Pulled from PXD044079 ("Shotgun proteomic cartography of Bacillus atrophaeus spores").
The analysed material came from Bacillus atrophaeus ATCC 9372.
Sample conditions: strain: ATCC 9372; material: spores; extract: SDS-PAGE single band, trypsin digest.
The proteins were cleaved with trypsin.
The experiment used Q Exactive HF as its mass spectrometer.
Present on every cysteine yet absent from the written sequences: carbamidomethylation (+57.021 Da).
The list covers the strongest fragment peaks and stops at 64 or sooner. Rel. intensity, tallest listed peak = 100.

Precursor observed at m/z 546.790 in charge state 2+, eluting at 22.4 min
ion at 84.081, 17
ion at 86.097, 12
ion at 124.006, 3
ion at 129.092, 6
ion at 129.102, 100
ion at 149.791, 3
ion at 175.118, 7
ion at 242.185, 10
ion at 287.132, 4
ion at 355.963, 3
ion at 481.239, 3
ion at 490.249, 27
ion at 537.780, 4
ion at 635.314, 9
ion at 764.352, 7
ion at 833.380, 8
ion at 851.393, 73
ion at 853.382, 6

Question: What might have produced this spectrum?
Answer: IKSETMVER, near certain, 99%

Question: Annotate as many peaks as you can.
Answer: 84.081 = Imm-K-NH3, 86.097 = Imm-L/I, 175.118 = y1, 242.185 = b2, 287.132 = y2-NH3, 481.239 = y8-H2O(2+), 490.249 = y8(2+), 537.780 = precursor-H2O(2+), 635.314 = y5, 764.352 = y6, 833.380 = y7-H2O, 851.393 = y7